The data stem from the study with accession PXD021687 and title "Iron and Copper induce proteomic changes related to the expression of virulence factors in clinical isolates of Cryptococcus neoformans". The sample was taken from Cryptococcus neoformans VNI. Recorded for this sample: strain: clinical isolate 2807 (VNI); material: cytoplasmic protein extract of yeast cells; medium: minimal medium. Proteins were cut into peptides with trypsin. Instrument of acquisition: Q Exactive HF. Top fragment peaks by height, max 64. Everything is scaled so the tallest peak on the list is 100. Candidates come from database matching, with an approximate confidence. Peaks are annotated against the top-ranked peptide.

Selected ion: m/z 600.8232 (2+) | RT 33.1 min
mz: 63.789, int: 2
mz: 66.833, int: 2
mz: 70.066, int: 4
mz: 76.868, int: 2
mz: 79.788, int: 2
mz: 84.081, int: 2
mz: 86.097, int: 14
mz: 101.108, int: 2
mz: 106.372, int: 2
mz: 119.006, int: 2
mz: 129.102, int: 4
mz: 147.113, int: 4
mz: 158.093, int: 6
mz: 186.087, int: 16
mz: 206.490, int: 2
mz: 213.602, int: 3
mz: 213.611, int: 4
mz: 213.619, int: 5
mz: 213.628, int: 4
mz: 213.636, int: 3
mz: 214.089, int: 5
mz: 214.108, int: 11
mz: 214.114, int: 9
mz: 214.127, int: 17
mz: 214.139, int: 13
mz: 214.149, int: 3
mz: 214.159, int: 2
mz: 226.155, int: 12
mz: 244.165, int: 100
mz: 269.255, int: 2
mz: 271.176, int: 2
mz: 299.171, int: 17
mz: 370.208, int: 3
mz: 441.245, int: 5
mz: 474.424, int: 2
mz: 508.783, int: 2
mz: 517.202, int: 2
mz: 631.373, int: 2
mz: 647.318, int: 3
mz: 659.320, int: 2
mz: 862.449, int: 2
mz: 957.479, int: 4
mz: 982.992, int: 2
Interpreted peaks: y1 at 147.11, y2 at 244.17, y5 at 647.32, b2 at 186.09, b3 at 299.17, b4 at 370.21, b5 at 441.25, b9 at 957.48, y1-18 at 129.10, y2-18 at 226.16, a2 at 158.09, a3 at 271.18, immonium P at 70.07, immonium K-17 at 84.08, immonium L/I at 86.10, immonium K at 101.11
Call: NAIAALC[+57.0215]KDPK, very high, 99%
Mods: carbamidomethylation on C7; Elemental formula: C51H89N15O16S; Theoretical neutral mass: 1199.6332 Da; Precursor error: -1.2 ppm; Matched intensity: 65%; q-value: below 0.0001; Order not shown by the fragments: N1-A2, C7-D9